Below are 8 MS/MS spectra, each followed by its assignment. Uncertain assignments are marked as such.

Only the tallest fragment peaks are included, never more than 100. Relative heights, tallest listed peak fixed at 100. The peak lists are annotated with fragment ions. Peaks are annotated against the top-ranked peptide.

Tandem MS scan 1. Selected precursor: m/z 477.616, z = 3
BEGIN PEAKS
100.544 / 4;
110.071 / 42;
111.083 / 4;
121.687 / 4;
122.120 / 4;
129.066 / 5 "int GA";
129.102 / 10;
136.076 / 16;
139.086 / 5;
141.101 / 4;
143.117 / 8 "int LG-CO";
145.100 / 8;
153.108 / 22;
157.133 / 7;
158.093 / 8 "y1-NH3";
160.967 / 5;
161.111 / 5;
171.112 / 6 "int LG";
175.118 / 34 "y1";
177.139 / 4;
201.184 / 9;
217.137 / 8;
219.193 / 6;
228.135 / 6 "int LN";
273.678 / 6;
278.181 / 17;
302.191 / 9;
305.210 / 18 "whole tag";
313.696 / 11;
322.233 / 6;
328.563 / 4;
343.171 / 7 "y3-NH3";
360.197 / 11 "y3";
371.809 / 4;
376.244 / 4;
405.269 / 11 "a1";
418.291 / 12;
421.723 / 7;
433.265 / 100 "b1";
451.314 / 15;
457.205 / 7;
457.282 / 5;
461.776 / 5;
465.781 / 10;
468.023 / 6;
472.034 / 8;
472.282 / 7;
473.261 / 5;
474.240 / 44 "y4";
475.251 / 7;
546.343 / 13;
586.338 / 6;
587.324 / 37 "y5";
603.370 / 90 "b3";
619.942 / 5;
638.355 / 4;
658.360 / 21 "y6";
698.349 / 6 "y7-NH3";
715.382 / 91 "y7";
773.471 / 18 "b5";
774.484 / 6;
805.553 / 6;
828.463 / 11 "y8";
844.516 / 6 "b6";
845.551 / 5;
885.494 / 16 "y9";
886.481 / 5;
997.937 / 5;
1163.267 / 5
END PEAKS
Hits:
* [iTRAQ8plex]-QLGLGALNNAR (0.99)
Protein match: Uncharacterized protein (PHATRDRAFT_54466, B7FYL4); Neutral mass: 1429.826 Da

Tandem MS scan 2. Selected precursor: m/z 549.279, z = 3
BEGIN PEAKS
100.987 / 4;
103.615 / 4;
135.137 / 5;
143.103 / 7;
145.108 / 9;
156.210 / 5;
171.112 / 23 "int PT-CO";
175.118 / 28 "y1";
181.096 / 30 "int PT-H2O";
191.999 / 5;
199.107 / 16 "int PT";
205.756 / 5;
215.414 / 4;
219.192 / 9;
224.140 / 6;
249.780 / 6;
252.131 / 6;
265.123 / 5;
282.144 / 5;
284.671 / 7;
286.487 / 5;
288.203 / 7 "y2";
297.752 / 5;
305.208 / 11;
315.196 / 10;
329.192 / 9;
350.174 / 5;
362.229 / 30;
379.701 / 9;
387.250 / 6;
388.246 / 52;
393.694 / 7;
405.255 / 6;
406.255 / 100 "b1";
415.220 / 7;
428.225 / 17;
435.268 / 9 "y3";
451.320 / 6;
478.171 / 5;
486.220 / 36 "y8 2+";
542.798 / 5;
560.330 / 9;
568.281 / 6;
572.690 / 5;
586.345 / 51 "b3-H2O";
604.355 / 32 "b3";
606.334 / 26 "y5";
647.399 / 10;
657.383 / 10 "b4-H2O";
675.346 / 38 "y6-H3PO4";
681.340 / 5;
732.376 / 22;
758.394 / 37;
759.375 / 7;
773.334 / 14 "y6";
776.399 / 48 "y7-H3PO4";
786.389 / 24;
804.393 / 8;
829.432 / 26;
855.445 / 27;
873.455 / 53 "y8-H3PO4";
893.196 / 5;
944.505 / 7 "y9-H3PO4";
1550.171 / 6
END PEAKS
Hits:
* [iTRAQ8plex]-TPTAPTS[Phospho]GNFLR (0.98)
Protein match: Uncharacterized protein (PHATRDRAFT_49241, B7G9Y8); Neutral mass: 1644.815 Da

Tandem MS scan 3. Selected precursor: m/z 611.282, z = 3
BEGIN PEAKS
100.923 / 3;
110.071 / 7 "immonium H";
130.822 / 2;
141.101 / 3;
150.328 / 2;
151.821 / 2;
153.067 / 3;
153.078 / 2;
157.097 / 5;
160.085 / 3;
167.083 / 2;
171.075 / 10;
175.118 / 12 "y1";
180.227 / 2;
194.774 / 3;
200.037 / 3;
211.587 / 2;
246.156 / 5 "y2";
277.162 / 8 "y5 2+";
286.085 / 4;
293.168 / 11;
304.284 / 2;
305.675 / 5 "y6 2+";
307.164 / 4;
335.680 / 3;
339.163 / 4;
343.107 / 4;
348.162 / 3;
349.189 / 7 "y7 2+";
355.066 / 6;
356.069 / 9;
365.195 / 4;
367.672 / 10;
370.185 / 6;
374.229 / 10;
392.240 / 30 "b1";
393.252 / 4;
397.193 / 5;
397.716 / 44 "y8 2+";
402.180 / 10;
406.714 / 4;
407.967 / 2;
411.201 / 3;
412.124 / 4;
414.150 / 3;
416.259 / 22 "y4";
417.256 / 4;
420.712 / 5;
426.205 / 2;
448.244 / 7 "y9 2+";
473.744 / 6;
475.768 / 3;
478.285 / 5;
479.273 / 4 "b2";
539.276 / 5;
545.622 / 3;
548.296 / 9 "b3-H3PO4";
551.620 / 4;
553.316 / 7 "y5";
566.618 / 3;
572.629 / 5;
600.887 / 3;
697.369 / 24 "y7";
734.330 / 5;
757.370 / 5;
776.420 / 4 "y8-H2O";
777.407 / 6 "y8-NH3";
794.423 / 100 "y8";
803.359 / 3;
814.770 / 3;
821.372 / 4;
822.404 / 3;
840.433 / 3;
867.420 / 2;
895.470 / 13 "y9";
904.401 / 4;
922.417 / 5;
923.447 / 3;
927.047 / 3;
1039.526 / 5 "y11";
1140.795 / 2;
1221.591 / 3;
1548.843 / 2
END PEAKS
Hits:
* [iTRAQ8plex]-SSS[Phospho]M[Oxidation]GSTPSGHGIAR (0.95)
Protein match: Ankyrin repeat protein (PHATRDRAFT_42720, B7FPA9); Neutral mass: 1830.824 Da

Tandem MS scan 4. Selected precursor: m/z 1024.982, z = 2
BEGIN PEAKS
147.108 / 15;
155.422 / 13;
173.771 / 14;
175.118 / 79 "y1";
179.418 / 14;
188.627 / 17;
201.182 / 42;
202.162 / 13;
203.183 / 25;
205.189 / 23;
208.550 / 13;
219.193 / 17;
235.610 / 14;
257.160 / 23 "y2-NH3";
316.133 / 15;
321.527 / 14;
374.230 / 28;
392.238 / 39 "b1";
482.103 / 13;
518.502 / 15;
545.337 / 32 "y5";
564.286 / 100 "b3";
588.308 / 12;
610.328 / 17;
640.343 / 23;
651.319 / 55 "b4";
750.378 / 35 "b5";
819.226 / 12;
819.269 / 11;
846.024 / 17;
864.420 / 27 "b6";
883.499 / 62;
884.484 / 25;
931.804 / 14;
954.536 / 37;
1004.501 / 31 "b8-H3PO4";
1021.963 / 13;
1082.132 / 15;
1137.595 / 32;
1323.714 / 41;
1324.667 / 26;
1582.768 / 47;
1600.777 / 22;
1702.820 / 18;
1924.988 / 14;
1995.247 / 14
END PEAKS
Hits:
* [iTRAQ8plex]-SGDSVNS[Phospho]APAM[Oxidation]SSALVR (0.65)
* [iTRAQ8plex]-SGDSVNSAPAM[Oxidation]S[Phospho]SALVR (0.25)
The doubt is over which residue is modified.
Protein match: PDZ domain-containing protein (PTTT1_LOCUS9813, A0A8J9X1N9); Neutral mass: 2047.949 Da

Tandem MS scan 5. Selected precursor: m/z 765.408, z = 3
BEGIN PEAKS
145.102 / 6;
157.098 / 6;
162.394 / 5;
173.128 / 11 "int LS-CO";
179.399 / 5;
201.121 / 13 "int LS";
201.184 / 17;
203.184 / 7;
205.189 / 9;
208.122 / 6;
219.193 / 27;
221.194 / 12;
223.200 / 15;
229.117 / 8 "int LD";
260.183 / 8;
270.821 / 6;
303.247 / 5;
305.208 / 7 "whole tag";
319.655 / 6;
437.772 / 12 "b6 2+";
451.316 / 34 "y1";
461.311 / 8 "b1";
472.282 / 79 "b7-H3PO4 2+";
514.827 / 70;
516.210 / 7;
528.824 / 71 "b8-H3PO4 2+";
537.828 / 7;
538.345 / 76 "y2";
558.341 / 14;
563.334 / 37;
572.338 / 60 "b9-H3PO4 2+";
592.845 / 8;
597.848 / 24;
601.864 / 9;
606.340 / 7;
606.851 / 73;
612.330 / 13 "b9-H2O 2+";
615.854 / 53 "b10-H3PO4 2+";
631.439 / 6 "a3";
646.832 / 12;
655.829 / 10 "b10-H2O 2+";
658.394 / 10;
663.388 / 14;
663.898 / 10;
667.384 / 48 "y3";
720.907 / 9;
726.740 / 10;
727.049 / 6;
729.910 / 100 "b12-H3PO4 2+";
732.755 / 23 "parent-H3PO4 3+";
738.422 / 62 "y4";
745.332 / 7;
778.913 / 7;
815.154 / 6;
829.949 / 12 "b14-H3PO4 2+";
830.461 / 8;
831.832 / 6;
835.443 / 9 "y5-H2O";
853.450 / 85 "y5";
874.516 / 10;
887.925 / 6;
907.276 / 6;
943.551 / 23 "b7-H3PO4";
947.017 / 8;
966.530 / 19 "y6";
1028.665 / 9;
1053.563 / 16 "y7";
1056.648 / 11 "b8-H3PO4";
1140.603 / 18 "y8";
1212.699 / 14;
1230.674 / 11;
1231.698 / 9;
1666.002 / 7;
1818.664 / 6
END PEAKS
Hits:
* [iTRAQ8plex]-RVVSAGS[Phospho]LSSLDAESK[iTRAQ8plex] (0.98)
Protein match: 1,3-beta-glucan synthase (BGS1, B7FQP6); Neutral mass: 2293.202 Da

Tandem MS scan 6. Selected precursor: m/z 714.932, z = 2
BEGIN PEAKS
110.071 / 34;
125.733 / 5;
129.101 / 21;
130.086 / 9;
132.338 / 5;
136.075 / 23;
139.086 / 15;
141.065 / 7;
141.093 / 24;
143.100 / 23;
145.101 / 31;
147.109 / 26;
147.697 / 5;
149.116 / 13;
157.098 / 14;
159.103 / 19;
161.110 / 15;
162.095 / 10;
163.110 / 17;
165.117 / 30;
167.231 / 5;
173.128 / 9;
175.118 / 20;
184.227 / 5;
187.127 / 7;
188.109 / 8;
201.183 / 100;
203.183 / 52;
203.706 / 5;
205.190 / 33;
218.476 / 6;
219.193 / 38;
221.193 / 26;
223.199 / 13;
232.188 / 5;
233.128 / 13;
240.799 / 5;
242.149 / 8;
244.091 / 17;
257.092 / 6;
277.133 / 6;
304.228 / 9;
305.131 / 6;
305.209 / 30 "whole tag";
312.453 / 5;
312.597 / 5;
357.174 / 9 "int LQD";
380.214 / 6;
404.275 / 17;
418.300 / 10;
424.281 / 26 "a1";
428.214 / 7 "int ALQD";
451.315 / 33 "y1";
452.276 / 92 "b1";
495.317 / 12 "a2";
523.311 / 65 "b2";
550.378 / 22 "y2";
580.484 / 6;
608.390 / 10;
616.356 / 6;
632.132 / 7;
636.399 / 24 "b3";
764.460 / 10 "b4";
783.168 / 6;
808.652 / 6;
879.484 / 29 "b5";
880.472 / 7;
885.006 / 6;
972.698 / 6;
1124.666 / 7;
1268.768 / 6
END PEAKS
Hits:
* [iTRAQ8plex]-FALQDVK[iTRAQ8plex] (0.98)
Protein match: Uncharacterized protein (PTTT1_LOCUS17549, A0A8J9X3T6); Neutral mass: 1427.849 Da

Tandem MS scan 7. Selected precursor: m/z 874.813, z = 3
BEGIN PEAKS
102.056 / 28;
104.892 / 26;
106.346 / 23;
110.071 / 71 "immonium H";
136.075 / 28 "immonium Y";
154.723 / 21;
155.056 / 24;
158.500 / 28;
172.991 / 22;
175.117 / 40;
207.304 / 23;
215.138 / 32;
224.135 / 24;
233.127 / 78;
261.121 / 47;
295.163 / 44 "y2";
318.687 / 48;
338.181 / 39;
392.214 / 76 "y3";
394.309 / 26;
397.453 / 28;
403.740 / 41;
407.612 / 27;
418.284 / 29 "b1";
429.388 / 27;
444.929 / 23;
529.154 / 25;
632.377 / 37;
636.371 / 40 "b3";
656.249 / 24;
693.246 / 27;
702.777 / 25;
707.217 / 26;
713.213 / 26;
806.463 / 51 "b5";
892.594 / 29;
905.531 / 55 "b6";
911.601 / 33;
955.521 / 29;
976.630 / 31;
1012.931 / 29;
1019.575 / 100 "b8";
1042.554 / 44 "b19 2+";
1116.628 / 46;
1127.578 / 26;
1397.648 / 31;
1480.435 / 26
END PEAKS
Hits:
* [iTRAQ8plex]-LAM[Oxidation]VAVGGIATQSVITGHGFPYI (0.90)
Protein match: Protein fucoxanthin chlorophyll a/c protein (Lhcr14, B7G503); Neutral mass: 2621.417 Da

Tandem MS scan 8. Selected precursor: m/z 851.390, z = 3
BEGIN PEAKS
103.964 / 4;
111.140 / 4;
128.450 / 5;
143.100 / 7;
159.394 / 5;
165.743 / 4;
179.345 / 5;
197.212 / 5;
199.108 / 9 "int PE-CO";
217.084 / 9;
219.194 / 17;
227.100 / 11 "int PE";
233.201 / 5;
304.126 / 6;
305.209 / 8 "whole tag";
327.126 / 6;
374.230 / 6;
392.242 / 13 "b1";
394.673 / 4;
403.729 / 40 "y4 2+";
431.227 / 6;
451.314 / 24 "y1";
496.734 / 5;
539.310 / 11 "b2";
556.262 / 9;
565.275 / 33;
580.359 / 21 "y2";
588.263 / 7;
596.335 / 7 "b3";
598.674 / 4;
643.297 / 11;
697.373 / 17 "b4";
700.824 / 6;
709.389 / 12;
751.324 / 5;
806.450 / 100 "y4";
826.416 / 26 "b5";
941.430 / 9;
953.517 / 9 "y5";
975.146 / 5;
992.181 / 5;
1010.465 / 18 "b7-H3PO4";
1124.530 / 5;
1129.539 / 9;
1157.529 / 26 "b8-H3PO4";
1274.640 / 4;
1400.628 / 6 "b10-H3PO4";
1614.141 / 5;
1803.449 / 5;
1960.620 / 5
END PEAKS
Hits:
* [iTRAQ8plex]-SFGTEDS[Phospho]FQDTFPEEK[iTRAQ8plex] (0.98)
Protein match: Inositol polyphosphate-related phosphatase domain-containing protein (PHATRDRAFT_44344, B7FTS6); Neutral mass: 2551.148 Da

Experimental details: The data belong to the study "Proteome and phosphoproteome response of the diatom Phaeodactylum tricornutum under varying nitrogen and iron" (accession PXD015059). Material from Phaeodactylum tricornutum was analysed. The protease used was trypsin. Spectra were acquired on LTQ Orbitrap Velos.